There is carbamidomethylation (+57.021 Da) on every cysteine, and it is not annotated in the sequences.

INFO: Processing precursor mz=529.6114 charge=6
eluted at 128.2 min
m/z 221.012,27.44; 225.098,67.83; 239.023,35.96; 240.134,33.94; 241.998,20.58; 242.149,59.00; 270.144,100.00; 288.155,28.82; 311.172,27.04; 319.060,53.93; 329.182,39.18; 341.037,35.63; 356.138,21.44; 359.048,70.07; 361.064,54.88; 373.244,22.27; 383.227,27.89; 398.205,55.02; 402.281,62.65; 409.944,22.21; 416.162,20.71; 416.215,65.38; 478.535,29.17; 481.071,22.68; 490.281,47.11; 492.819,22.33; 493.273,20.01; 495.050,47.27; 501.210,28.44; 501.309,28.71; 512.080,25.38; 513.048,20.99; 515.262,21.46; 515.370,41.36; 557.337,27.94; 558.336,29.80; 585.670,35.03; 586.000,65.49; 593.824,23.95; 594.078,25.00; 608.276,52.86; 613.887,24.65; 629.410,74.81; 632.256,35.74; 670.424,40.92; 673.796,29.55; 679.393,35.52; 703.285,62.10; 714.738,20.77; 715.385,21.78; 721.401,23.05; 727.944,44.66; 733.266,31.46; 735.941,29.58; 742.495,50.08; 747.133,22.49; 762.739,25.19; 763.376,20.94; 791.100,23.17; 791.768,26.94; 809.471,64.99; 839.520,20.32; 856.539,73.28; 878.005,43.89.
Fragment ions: 402.28 [y(3)]; 515.37 [y(4)]; 629.41 [y(5)]; 742.50 [y(6)]; 856.54 [y(7)]; 492.82 [y(8)²⁺]; 557.34 [y(9)²⁺]; 613.89 [y(10)²⁺]; 670.42 [y(11)²⁺]; 727.94 [y(12)²⁺]; 809.47 [y(13)²⁺]; 878.01 [y(14)²⁺]; 585.67 [y(14)³⁺]; 791.10 [y(19)³⁺]; 839.52 [y(7)-NH3]; 356.14 [int. MSH]; 501.21 [int. SHFE]; 586.00 [y(14)³⁺+i]
Candidate: VAMSHFEPNEYIHYDLLEKNINIVRK - near certain, 99%
PTMs: none; Theoretical neutral mass: 3171.6175 Da; Bonds covered: 13 of 25; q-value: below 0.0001; Protein: Aconitate hydratase, mitochondrial (ACO2, Q99798); Residues: 32-57; Taxon: Homo sapiens; Neutral mass: 3171.625 Da; Order not shown by the fragments: V1-E7, P8-I12, V24-K26

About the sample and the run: Species listed for the study: Homo sapiens and Mus musculus. Digestion enzyme: trypsin. These spectra were measured on Q Exactive.